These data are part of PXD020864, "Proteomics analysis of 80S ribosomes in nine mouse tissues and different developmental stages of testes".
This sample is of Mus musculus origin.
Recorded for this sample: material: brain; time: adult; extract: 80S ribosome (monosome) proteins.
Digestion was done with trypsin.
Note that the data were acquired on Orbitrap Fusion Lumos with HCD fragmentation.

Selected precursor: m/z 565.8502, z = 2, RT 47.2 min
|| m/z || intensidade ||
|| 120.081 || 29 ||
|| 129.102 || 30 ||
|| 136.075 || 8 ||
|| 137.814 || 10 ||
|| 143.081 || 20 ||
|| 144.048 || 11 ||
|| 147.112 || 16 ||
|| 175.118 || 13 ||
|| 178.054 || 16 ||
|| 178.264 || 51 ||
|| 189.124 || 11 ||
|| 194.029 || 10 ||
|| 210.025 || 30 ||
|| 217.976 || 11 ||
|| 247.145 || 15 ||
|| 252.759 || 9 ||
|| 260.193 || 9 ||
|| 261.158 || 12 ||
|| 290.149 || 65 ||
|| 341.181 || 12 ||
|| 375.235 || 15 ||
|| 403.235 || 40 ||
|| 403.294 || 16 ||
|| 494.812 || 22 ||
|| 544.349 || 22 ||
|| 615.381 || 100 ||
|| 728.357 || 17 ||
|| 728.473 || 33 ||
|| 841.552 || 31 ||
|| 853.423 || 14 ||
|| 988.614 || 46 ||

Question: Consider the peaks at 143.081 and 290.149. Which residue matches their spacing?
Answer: Taking the difference yields 147.068, in agreement with phenylalanine (F), residue mass 147.068.

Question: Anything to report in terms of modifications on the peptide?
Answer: Yes, modified as follows: carbamylation on the N-terminus.

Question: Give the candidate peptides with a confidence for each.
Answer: (carb)-VFLLPDKKK, 85%

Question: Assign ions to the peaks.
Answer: 120.081 -> F immonium; 129.102 -> y1-H2O; 143.081 -> b1; 147.112 -> y1; 261.158 -> int(FL); 290.149 -> b2; 341.181 -> int(PDK); 375.235 -> a3; 403.235 -> b3; 494.812 -> y8(2+); 615.381 -> y5; 841.552 -> y7; 988.614 -> y8

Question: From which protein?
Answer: Synaptotagmin-1 (Syt1, P46096), residues 183 to 191 (other genes whose proteins hold it: 2).